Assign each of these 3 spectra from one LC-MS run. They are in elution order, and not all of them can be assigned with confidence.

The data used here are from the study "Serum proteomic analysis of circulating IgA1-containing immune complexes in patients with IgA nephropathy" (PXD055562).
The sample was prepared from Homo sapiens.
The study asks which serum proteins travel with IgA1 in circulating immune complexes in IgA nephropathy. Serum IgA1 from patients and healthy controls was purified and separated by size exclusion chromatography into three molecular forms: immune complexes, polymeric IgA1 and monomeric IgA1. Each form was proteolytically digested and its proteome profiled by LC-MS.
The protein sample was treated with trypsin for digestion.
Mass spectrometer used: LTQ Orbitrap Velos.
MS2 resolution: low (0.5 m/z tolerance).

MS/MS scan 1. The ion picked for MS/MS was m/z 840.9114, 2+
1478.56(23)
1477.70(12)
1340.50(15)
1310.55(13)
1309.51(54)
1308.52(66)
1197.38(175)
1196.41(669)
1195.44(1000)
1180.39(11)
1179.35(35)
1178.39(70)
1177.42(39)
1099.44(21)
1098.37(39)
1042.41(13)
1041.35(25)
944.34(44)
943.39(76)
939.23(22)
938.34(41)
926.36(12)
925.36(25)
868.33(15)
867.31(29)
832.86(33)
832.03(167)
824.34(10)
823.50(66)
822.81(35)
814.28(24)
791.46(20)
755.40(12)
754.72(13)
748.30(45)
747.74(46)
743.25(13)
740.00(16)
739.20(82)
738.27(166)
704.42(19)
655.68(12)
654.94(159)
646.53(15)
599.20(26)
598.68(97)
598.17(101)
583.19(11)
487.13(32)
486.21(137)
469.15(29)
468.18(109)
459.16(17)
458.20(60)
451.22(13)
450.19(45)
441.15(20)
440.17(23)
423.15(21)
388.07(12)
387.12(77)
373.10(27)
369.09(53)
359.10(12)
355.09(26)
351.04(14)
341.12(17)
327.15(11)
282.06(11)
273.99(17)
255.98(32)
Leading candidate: VSSVLPGCAEPWNHGK (99%)
Ion assignments:
255.98 → b3-18
341.12 → y3
355.09 → b4-18
373.10 → b4
458.20 → a5
468.18 → b5-18
486.21 → b5
487.13 → b5+i
598.17 → y11(2+)
654.94 → y12(2+)
738.27 → y6
739.20 → y6+i
743.25 → b8
747.74 → y14(2+)
791.46 → y15(2+)
814.28 → b9
832.03 → prec-18(2+)
867.31 → y7
868.33 → y7+i
925.36 → b10-18
926.36 → b10-18+i
938.34 → y8
939.23 → y8+i
943.39 → b10
944.34 → b10+i
1041.35 → y9
1042.41 → y9+i
1098.37 → y10
1099.44 → y10+i
1177.42 → y11-18
1178.39 → y11-17
1179.35 → y11-17+i
1195.44 → y11
1196.41 → y11+i
1308.52 → y12
1309.51 → y12+i
1340.50 → b13

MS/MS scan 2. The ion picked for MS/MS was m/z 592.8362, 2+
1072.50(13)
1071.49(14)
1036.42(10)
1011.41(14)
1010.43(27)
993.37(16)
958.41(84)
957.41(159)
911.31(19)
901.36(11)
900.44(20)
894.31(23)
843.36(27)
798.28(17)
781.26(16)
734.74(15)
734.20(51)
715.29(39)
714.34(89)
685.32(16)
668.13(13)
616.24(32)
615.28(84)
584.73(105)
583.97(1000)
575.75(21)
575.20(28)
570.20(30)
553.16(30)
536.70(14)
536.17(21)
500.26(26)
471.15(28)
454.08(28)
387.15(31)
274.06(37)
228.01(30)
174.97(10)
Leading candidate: VQSRVPTLER (30%)
Ion assignments:
174.97 → y1
228.01 → b2
454.08 → b4-17
471.15 → b4
500.26 → y4-18
553.16 → b5-17
570.20 → b5
583.97 → prec-18(2+)
615.28 → y5
616.24 → y5+i
714.34 → y6
715.29 → y6+i
957.41 → y8
958.41 → y8+i
1010.43 → b9
1011.41 → b9+i

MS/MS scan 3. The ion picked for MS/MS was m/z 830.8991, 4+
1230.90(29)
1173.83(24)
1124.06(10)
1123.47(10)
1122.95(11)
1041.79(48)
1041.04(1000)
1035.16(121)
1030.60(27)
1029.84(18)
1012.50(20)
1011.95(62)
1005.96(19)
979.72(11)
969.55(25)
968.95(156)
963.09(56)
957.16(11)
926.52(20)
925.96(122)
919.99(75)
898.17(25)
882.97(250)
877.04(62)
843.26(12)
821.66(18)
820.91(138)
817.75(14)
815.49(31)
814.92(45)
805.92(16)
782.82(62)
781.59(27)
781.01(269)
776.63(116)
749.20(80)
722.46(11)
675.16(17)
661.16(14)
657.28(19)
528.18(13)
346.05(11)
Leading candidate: TVSEEEWNTGETYTCVVAHEALPNRVTER (90%)
Ion assignments:
749.20 → y20(3+)
782.82 → y21(3+)
820.91 → y22(3+)
882.97 → y23(3+)
898.17 → y16(2+)
925.96 → y24(3+)
968.95 → y25(3+)
1011.95 → y26(3+)
1035.16 → y27-18(3+) or y27-17(3+)
1041.04 → y27(3+)
1173.83 → y21(2+)
1230.90 → y22(2+)